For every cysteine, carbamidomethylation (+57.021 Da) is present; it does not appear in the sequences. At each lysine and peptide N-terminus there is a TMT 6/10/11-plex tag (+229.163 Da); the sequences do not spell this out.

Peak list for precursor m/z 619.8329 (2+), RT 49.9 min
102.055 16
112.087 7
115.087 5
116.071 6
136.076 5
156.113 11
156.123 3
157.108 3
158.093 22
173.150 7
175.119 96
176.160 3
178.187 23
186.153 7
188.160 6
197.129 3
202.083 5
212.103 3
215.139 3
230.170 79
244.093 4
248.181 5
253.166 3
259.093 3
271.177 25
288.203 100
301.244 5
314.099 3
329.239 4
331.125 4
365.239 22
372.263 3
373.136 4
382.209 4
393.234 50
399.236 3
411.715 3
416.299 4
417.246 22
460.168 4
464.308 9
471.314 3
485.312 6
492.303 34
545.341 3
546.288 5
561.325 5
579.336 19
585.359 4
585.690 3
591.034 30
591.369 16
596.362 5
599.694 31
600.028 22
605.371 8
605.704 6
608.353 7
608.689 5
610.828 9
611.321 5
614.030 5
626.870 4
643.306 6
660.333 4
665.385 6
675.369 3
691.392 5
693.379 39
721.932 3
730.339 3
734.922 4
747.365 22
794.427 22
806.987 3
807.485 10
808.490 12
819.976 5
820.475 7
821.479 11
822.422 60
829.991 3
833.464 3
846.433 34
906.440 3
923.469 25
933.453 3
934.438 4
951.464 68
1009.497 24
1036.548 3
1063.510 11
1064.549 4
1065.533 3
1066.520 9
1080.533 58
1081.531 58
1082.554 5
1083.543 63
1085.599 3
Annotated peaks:
175.12  y1
288.20  y2
417.25  y3
546.29  y4
660.33  y5
747.37  y6
846.43  y7
393.23  b1
492.30  b2
579.34  b3
693.38  b4
822.42  b5
951.46  b6
1064.55  b7
157.11  y1-H2O
158.09  y1-NH3
271.18  y2-NH3
399.24  y3-H2O
643.31  y5-NH3
730.34  y6-NH3
561.33  b3-H2O
675.37  b4-H2O
933.45  b6-H2O
934.44  b6-NH3
365.24  a1
464.31  a2
665.39  a4
794.43  a5
923.47  a6
1036.55  a7
610.83  p-H2O++
611.32  p-NH3++
202.08  int SN
244.09  int NE
259.09  int EE
331.13  int SNE
373.14  int NEE
460.17  int SNEE
102.06  immonium E
112.09  immonium R-NH3
136.08  immonium Y
230.17  tag ion
Candidates:
1. YVSNEELR (prob. 99%)
PTMs: only the fixed ones | Molecular formula: C51[13C]4H88N13[15N]O18 | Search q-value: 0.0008 | Taxon: Homo sapiens | Cleavage: one end was not made by the enzyme

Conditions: The sample comes from Homo sapiens. For digestion, trypsin was used. Acquired on Q Exactive with HCD.